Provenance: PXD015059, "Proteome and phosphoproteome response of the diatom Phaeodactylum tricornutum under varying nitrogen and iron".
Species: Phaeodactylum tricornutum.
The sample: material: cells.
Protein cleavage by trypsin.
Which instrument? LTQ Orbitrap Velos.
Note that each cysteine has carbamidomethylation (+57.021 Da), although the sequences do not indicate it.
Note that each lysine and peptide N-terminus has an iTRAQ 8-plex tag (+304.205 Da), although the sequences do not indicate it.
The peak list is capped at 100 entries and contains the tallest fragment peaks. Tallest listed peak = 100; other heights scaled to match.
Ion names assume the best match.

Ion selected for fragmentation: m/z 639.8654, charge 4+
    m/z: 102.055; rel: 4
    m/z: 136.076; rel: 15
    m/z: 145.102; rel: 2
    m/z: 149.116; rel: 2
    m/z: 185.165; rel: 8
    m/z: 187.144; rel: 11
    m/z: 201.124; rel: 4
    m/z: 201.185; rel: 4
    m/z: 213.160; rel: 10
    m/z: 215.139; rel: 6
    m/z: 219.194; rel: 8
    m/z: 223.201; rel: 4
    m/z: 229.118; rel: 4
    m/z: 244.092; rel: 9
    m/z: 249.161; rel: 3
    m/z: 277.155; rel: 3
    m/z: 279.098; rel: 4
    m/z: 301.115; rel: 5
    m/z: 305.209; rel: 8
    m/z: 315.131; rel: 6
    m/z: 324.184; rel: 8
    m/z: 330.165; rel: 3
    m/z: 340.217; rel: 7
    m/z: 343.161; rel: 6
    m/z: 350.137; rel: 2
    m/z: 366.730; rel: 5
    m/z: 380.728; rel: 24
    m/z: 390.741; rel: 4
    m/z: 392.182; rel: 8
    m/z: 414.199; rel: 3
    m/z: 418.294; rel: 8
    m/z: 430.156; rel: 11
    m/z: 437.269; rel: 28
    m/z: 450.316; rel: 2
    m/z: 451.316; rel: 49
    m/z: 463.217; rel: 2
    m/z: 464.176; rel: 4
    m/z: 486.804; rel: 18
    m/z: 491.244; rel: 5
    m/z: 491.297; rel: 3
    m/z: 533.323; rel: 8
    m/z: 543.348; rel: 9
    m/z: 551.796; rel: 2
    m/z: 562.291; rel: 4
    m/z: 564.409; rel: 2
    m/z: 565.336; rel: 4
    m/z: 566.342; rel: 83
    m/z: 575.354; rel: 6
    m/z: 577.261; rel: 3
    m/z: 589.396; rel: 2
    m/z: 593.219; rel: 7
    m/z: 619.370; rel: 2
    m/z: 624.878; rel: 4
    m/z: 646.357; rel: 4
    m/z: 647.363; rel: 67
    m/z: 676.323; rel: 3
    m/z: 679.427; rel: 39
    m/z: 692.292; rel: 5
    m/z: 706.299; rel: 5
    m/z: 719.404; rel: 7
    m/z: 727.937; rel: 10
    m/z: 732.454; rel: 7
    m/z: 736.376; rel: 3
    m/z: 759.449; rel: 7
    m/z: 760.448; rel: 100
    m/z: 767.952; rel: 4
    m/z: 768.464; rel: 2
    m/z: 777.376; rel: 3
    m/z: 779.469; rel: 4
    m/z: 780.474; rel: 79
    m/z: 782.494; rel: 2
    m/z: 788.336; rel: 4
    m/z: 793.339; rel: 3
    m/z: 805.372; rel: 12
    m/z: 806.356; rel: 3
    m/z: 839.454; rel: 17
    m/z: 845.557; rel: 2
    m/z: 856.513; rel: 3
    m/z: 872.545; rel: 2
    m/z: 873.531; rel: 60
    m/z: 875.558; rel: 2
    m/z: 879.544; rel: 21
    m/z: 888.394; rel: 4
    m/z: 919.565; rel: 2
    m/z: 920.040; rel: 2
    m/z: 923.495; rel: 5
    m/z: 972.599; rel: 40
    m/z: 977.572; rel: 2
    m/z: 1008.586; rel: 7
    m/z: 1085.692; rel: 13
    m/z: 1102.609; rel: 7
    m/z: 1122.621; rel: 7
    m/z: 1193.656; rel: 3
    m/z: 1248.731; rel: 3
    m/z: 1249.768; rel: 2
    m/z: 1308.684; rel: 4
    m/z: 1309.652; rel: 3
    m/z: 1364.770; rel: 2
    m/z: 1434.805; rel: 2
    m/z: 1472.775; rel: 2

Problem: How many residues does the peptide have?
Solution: 17 amino acid residues.

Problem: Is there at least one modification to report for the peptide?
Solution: No, none to report.

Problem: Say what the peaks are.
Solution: 102.055 = immonium E | 136.076 = immonium Y | 185.165 = internal IV-CO | 187.144 = internal TL-CO | 201.124 = internal VT | 213.160 = internal IV | 215.139 = internal TL | 229.118 = internal EV | 244.092 = internal NE | 249.161 = internal LY-CO | 277.155 = internal LY | 279.098 = internal YD | 301.115 = internal DAN | 305.209 = tag ion | 315.131 = internal ANE | 330.165 = internal EVT | 340.217 = y3²⁺ | 343.161 = internal DNL | 390.741 = y4²⁺ | 392.182 = internal LYD | 414.199 = internal ANEV | 418.294 = b1 | 430.156 = internal DANE | 451.316 = y1 | 463.217 = internal LYDA | 464.176 = internal YDAN | 533.323 = b2 | 566.342 = y2 | 619.370 = a3 | 647.363 = b3 | 679.427 = y3 | 732.454 = a4 | 736.376 = y10²⁺ | 760.448 = b4 | 780.474 = y4 | 856.513 = b5-NH3 | 873.531 = b5 | 879.544 = y5 | 972.599 = b6 | 1008.586 = y6 | 1085.692 = b7 | 1122.621 = y7 | 1193.656 = y8 | 1248.731 = b8 | 1308.684 = y9 | 1434.805 = b10

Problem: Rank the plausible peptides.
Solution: LDNLIVLYDANEVTLDK (firm, 99%)

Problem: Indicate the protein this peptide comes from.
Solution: Transketolase (PTTT1_LOCUS46362, A0A8J9SVE5), residues 194 to 210.

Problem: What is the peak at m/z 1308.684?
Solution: m/z 1308.684 is y9: the last 9 residues (DANEVTLDK), charge 1+.